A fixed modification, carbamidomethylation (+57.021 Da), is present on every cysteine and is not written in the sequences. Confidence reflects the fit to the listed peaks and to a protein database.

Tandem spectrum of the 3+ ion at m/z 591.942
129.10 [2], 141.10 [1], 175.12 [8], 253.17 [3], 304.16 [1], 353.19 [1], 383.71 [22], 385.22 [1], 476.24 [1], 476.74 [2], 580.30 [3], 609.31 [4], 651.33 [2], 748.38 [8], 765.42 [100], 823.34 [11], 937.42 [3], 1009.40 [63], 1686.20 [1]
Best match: LRDYCDADPAHRER [90%]
Mods: only the fixed ones
Molecular formula: C72H112N26O25S
Calculated mass: 1772.8013 Da
Matched intensity: 84%
Bond coverage: 5 of 13
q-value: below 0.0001
Fragment ions: y1 (175.12), y2 (304.16), y6 (765.42), y8^2 (476.24), b3 (385.22), b6 (823.34), b8 (1009.40), y4-17 (580.30), y5-17 (651.33), y6-17 (748.38), b2-17 (253.17)

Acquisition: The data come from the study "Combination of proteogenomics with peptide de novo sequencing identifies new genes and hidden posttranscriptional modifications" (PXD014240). The sample was prepared from Sordaria macrospora. Recorded for this sample: strain: R19027 (wild type); genotype: wild type; genome: PRJNA391581; material: mycelium; time: 7 days; medium: BMM liquid medium; method: trypsin digestion, pH 8. Cleavage enzyme: trypsin.